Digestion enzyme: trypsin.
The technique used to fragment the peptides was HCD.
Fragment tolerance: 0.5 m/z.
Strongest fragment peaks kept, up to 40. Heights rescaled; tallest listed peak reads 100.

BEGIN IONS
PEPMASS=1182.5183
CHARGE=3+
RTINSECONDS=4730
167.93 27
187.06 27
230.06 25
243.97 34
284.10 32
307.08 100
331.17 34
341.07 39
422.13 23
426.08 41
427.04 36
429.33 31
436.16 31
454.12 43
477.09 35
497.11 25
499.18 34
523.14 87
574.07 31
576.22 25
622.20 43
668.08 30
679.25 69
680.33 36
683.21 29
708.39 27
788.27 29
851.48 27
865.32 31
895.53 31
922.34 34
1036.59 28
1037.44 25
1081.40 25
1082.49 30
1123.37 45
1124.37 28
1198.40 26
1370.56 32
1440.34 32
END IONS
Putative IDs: {"GEGPIWLDNVYC[Carbamidomethyl]TGGEATLAAC[Carbamidomethyl]SSNGWGVTDC[Carbamidomethyl]K": "90%"}
Mods: carbamidomethylation on C12, carbamidomethylation on C22 and carbamidomethylation on C32; Chemical formula: C150H225N41O53S3; Matched intensity: 51%; Bonds covered: 14 of 32; Order not fixed by the main ion series: G1-E2, W6-V10, Y11-A21, C22-S23, S24-N25, C32-K33
Labelled peaks:
307.08: y2
523.14: y4
679.25: y6
1123.37: y10
454.12: b5
622.20: y5
341.07: b4
680.33: y6+i
922.34: y8
243.97: b3
1370.56: y12
865.32: y7
436.16: b5-H2O
1124.37: y10+i
187.06: b2
1081.40: b10
422.13: y3